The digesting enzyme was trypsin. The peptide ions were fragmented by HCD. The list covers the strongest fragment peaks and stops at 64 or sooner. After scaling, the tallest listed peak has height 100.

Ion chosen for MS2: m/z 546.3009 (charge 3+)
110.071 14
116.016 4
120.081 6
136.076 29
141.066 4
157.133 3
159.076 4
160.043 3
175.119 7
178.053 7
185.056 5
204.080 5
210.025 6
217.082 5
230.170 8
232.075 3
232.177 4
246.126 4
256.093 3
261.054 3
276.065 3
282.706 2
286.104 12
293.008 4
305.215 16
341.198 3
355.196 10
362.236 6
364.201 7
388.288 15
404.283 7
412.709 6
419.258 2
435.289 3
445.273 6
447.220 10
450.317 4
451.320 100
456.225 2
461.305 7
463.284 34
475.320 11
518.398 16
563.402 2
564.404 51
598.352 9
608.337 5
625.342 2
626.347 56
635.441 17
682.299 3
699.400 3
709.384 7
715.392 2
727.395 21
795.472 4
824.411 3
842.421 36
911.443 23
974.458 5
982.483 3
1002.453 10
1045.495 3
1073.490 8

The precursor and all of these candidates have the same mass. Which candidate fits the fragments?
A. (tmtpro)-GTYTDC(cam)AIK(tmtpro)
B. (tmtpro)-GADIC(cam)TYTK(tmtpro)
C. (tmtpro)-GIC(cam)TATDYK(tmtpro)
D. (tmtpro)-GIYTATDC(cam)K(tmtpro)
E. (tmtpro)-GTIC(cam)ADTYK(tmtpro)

A.

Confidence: 0.99
Peak identities: 451.320 (y1); 626.347 (b3); 564.404 (y2); 842.421 (b5); 463.284 (b2); 136.076 (immonium Y); 727.395 (b4); 635.441 (y3); 305.215 (cleaved tag); 1002.453 (b6); 598.352 (a3); 1073.490 (b7); 709.384 (b4-H2O); 362.236 (b1); 445.273 (b2-H2O); 217.082 (internal-TD); 204.080 (internal-C(cam)A-CO); 608.337 (b3-H2O); 974.458 (a6); 795.472 (y4); 824.411 (b5-H2O); 276.065 (internal-DC(cam)); 232.075 (internal-C(cam)A); 1045.495 (a7); 699.400 (a4); 435.289 (a2); 282.706 (y2++)